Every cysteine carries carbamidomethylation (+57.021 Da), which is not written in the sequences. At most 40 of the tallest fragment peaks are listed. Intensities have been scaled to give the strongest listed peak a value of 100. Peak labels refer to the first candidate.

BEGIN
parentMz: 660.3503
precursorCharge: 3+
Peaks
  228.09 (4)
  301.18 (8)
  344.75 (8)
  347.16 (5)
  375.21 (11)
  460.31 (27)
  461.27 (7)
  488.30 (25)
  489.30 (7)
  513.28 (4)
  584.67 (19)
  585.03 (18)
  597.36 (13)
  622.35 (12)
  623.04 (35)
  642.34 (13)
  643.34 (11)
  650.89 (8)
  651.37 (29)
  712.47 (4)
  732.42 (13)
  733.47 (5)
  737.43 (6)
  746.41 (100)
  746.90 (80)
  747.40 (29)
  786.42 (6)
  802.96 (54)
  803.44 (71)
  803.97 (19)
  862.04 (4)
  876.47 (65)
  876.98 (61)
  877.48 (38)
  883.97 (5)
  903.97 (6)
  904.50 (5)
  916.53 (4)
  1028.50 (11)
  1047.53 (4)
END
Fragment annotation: b3 (228.09); y3 (301.18); b4 (375.21); a5 (460.31); b5 (488.30); b5 isotope (489.30); y15^3 (584.67); y6 (597.36); y16^3 (622.35); b6 (651.37); y7 (712.47); y13-H2O^2 (737.43); y13^2 (746.41); y14^2 (802.96); y15^2 (876.47)
Peptide: GGIFLYPFDTRDPAKPGK
P(correct): 0.90
Runners-up: none
Calculated mass: 1978.0312 Da; Precursor error: -1.1 ppm; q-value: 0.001; Protein: Fructose-1,6-bisphosphatase class 1 (fbp, A0A1E7YKW4); Location: 258-275; Taxon: Acidithiobacillus caldus

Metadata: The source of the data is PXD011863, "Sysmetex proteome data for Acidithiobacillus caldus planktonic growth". Species sampled: Acidithiobacillus caldus. Part of a biomining project studying planktonic and mineral-attached (biofilm) cells of acidophilic bacteria during chalcopyrite bioleaching, alone or in combinations and inoculation orders. This dataset holds proteomes of planktonic Acidithiobacillus caldus cells. Sample details: material: planktonic cells. The enzyme used for digestion was trypsin. The instrument in this experiment was LTQ Orbitrap Elite. Fragments were measured at unit resolution, so match them within 0.5 m/z.